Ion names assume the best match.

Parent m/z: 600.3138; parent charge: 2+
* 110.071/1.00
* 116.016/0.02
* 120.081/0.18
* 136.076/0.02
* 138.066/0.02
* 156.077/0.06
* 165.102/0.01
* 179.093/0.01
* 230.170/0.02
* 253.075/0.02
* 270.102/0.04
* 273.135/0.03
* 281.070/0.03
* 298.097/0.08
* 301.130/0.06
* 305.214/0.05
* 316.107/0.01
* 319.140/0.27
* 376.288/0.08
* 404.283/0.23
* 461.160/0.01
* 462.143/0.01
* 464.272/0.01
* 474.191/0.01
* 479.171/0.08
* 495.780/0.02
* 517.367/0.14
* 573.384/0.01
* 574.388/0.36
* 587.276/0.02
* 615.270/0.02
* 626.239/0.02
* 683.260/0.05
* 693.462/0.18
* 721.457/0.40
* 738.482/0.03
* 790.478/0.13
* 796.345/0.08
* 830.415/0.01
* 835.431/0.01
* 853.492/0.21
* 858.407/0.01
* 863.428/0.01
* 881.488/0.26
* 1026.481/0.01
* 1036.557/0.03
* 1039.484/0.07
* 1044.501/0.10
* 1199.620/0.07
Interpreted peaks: 110.071 = immonium H; 120.081 = immonium F; 136.076 = immonium Y; 270.102 = internal-C(+57.02)H-CO; 298.097 = internal-C(+57.02)H; 301.130 = y2-H2O; 305.214 = whole tag; 319.140 = y2; 376.288 = a1; 404.283 = b1; 461.160 = y3-H2O; 479.171 = y3; 517.367 = b2; 574.388 = b3; 626.239 = y4; 683.260 = y5; 693.462 = a4; 721.457 = b4; 796.345 = y6; 853.492 = a5; 881.488 = b5; 1199.620 = precursor
Leading candidate: (+304.21)-VLGFC(+57.02)HY
Estimated confidence: 0.98
Mods: a TMTpro tag on the N-terminus and carbamidomethylation on C5; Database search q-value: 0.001; Protein: Sodium/potassium-transporting ATPase subunit alpha-3 (Atp1a3, P06687); Observed mass: 1198.613 Da; Peptide ends: one end was not made by the enzyme; Residues the ladder does not order: H6-Y7

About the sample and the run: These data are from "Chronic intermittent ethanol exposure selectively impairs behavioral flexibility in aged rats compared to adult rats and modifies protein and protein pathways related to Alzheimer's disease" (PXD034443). The sample is from Rattus norvegicus. Recorded for this sample: material: hippocampus; time: young adult (8 weeks old at start); tmt mix: ethanol gavage and water gavage rats; fraction: 13. Digestion protease: trypsin. Instrument | Q Exactive HF.